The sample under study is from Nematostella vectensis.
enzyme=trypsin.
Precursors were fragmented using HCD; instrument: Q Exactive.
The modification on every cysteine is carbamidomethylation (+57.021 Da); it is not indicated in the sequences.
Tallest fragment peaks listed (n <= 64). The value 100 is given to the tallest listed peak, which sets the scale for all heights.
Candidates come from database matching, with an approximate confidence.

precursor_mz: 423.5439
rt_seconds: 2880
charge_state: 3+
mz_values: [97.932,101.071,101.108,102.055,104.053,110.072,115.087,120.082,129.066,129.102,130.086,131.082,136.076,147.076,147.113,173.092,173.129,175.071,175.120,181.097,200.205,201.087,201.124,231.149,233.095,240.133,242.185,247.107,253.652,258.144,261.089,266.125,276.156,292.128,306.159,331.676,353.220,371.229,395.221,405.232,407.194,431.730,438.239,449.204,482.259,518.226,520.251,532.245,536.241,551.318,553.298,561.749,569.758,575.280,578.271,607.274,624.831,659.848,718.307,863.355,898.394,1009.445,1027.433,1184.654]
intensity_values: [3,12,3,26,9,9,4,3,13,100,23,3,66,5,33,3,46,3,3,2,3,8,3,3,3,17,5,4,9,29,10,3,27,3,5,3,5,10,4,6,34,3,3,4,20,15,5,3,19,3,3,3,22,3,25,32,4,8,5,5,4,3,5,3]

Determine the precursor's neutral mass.
1267.610 Da, from (m/z − 1.00728) × 3.

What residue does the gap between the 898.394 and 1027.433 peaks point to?
That is a gap of 129.039, so it matches glutamate (E) (residue mass 129.043).

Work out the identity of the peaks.
147.113  y1
276.156  y2
407.194  y3
536.241  y4
607.274  y5
898.394  y7
1027.433  y8
578.271  y9(2+)
242.185  b2
371.229  b3
331.676  b5(2+)
129.102  y1-H2O
130.086  y1-NH3
258.144  y2-H2O
518.226  y4-H2O
718.307  y6-NH3
569.758  y9-NH3(2+)
353.220  b3-H2O
173.092  internal AE-CO
201.087  internal AE
233.095  internal EM-CO
261.089  internal EM
292.128  internal YQ
101.071  Imm-Q
101.108  Imm-K
102.055  Imm-E
104.053  Imm-M
136.076  Imm-Y

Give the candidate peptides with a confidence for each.
* IKEYQAEMEK | firm, 99%

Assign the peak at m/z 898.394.
Peak at m/z 898.394, assigned y7: the last 7 residues (YQAEMEK), charge 1+.

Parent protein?
ATP synthase subunit d, mitochondrial (NEMVEDRAFT_v1g191692, A7SNG9), residues 112 to 121.